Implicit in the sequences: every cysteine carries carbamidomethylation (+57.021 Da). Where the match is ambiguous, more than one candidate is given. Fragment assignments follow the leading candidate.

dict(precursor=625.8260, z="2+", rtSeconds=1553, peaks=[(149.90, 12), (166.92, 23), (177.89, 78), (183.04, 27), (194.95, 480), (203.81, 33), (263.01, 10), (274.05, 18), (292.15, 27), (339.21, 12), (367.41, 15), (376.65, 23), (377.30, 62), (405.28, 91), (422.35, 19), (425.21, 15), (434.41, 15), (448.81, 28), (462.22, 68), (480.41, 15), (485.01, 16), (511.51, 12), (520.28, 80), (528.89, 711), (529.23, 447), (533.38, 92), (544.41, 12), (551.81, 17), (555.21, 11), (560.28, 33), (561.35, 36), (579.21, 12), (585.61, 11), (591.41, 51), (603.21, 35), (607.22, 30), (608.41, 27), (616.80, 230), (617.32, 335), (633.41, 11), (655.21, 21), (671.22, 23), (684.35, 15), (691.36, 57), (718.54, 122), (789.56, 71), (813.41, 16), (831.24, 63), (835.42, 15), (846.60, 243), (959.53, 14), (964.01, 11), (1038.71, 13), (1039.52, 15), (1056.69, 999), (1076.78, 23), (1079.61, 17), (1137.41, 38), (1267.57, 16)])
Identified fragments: y5 (560.28), y7 (718.54), y8 (789.56), y9 (846.60), y11 (1056.69), y11++ (528.89), b2 (194.95), b3 (292.15), b4 (405.28), b5 (462.22), b6 (533.38), b8 (691.36), b12 (1076.78), a4 (377.30), y11-H2O++ or y11-NH3++ (520.28), precursor-H2O++ (616.80)
Hits:
* GHPIGATGGSQLR | firm, 99%
Mods: none; Elemental formula: C52H87N19O17; Monoisotopic mass: 1249.6527 Da; Matched intensity: 67%; Organism: Desulfonema magnum; Neutral mass: 1249.637 Da; Residues the ladder does not order: G1-H2, T7-G8, G9-L12

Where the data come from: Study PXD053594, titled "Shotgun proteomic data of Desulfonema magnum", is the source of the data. The sample was prepared from Desulfonema magnum str. Montpellier. Sample conditions: material: cells; medium: butyrate; extract: whole-cell lysate, in-solution tryptic digest (shotgun). Proteins were subjected to digestion with trypsin. Mass spectrometer: Bruker Daltonics amaZon series. Expect fragment mass errors of up to 0.5 m/z.